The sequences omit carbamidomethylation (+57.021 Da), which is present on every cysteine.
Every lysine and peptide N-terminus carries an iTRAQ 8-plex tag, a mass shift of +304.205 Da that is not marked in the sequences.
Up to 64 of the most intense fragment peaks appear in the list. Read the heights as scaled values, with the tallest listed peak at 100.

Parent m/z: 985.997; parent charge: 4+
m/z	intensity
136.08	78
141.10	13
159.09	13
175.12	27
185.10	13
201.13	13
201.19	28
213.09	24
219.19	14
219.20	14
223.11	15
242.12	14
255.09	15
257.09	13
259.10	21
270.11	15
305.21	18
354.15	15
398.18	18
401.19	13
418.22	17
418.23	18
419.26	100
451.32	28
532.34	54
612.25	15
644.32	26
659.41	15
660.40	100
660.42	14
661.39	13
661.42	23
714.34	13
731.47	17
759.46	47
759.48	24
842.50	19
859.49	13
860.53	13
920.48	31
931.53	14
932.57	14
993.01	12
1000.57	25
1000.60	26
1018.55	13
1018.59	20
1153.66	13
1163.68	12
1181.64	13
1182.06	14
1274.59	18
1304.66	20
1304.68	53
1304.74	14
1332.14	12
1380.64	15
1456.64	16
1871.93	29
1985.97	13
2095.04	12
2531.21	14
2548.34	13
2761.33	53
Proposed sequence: NLQVTASYPDGQSYQLSHEVDLRDYLPEWGR (very strong)
Formula: C168[13C]7H262N47[15N]O56 | Monoisotopic mass: 3939.9334 Da | Backbone bonds with an ion: 17 of 30 | Protein: Mannose glucose binding lectin (Q5UIQ0) | Order not fixed by the main ion series: A6-S7, G11-Q12, S13-Q15, S17-D21, L22-D24, Y25-L26, P27-E28, W29-G30
Peaks accounted for:
imm(Y)	136.08
imm(W)	159.09
y1	175.12
int. PD	213.09
int. PDG	270.11
cleaved tag	305.21
y3-NH3	401.19
y3	418.22
b1	419.26
b2	532.34
y5	644.32
b3	660.40
b4	759.46
b5-H2O	842.50
b5	860.53
y7	920.48
y16++	993.01
b7-H2O	1000.57
b7	1018.59
a8	1153.66
b8	1181.64
y19++	1182.06
y21++	1274.59
y10	1304.68
y22++	1332.14
y23++	1380.64
y15	1871.93
y17-H2O	2095.04
y21-NH3	2531.21

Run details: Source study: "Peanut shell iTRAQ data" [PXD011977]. Origin (species): Arachis hypogaea. Proteomic identification and quantitation of peanut shells under different treatment conditions. Samples were iTRAQ-labelled, pooled into two multiplexed sets, and each set was separated into high-pH reversed-phase fractions analysed by LC-MS/MS. Sample details: run type: fraction series; material: shell; extract: high-pH reversed-phase peptide fraction; itraq channels: mixed treatment conditions. Peptides were generated by digestion with trypsin. Measured on TripleTOF 5600.